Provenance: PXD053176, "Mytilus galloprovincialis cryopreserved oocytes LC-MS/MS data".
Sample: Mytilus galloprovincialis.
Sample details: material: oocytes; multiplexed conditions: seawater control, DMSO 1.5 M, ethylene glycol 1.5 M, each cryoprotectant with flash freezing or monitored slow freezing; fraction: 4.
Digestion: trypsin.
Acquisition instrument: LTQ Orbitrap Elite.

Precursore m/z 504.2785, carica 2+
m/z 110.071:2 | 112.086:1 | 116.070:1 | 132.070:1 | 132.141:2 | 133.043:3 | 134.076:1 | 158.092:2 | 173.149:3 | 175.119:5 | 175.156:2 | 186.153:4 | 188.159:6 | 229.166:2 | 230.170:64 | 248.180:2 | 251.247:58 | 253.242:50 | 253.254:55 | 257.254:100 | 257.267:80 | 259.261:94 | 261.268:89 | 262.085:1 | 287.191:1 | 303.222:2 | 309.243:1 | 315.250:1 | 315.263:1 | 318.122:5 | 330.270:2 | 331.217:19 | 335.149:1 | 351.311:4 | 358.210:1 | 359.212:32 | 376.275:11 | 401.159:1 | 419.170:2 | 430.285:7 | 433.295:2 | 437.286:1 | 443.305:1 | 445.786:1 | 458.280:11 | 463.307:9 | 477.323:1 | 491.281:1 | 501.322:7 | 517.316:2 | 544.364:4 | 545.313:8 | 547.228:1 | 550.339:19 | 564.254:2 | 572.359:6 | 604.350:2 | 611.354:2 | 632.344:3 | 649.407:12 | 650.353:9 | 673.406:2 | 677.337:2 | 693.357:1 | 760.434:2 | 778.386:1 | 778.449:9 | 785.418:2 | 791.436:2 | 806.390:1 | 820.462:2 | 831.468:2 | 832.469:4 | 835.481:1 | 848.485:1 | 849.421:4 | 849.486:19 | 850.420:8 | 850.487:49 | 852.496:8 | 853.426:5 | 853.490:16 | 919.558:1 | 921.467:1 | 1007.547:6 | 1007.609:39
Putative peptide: [+229.1629]-TIGATC[+57.0215]R
Posterior probability: 90%
Not ruled out: n/a
Calculated monoisotopic mass: 1006.5433 Da | Mass error: -0.8 ppm | Intensity explained: 13% | Bonds covered: 6 of 6 | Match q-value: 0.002 | Protein match: Peroxisomal multifunctional enzyme type 2 (MGAL_10B024221, A0A8B6HP91) | Residues whose order the peaks leave open: none
Assignments:
112.086,immonium R-NH3
133.043,immonium C(cam)
158.092,y1-NH3
175.119,y1
230.170,whole tag
303.222,a1
318.122,y2-NH3
331.217,b1
335.149,y2
419.170,y3-NH3
501.322,b3
544.364,a4
547.228,y5-NH3
564.254,y5
572.359,b4
673.406,b5
677.337,y6
1007.547,prec